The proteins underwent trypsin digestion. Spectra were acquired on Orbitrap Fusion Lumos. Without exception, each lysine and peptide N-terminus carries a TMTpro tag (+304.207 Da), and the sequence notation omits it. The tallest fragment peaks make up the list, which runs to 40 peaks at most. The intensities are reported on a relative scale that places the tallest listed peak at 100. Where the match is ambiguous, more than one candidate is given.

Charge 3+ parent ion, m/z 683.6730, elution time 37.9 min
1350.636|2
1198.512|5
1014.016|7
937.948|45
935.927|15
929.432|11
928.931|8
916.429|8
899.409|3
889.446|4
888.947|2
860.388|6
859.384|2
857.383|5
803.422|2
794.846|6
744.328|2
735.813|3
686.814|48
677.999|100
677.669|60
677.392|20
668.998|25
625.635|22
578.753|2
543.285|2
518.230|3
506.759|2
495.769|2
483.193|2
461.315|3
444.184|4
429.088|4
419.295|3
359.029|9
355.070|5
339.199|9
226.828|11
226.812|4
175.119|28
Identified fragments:
  175.119 y1
  483.193 y4
  686.814 y13^2+
  744.328 y14^2+
  794.846 y15^2+
  461.315 b1
  677.392 b3
  339.199 b3^2+
  495.769 b6^2+
  937.948 b15^2+
  578.753 y11-NH3^2+
  735.813 y14-NH3^2+
  929.432 b15-NH3^2+
  677.669 precursor-H2O^3+
  677.999 precursor-NH3^3+
Top hit: RTDAQNTAAYIGNGDR with a sodium ion in place of a proton (+21.982 Da); the site is not settled
Estimated probability: 30%
Lower-ranked matches: none in contention